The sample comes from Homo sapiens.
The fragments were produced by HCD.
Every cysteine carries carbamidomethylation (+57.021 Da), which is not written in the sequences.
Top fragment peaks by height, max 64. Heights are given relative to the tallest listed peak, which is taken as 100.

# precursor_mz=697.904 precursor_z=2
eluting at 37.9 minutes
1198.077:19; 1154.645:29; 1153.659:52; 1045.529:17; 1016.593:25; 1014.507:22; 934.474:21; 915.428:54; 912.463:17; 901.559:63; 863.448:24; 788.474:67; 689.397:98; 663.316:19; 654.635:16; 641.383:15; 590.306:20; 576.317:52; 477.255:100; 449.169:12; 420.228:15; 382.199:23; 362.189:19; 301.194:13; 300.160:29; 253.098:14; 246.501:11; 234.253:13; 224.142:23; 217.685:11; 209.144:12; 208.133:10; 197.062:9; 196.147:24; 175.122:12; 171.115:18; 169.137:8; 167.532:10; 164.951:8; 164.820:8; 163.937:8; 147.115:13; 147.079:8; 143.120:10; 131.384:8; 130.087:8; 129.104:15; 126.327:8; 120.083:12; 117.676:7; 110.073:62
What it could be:
* KIHDIVLVGGSTR	99%
Modified residues: none
Molecular formula: C61H107N19O18
Calculated monoisotopic mass: 1393.8041 Da
Protein match: Heat shock 70 kDa protein 1-like (HSPA1L, P34931)
Protein positions: 332-344
Organism: Homo sapiens
Stretches of unproven order: K1-I2, V8-G9, G10-T12
Assigned peaks:
- 477.255: b4-NH3
- 689.397: y7
- 788.474: y8
- 901.559: y9
- 110.073: H immonium
- 1153.659: y11
- 576.317: y6
- 1016.593: y10
- 420.228: y4
- 253.098: int. HD
- 175.122: y1